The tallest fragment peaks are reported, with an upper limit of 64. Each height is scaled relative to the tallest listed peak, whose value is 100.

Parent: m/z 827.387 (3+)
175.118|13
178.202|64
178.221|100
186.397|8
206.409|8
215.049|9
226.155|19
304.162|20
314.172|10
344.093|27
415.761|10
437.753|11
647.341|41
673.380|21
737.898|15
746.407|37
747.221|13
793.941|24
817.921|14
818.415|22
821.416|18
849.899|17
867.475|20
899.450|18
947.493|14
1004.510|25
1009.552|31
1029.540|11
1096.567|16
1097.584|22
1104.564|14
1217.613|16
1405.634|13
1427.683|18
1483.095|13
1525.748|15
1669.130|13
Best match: C(pyrocam)AEENC(cam)FIQKLDDKVTLEER (prob. 75%); none of these (prob. 25%)
Precursor neutral mass: 2479.139 Da
Peak assignments:
175.118	y1
215.049	b2
304.162	y2
344.093	b3
437.753	y7^2
647.341	y5
673.380	y11^2
746.407	y6
747.221	b6
793.941	y13^2
867.475	y14^2
947.493	y15^2
1004.510	y16^2
1104.564	y9

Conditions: Sample origin: Macaca mulatta. Experimental condition: material: depleted plasma; health: cortical injury of primary motor cortex; time: 14 days after injury (before second infusion). Digestion was done with trypsin. Instrument = Orbitrap Fusion Lumos; fragmentation = HCD.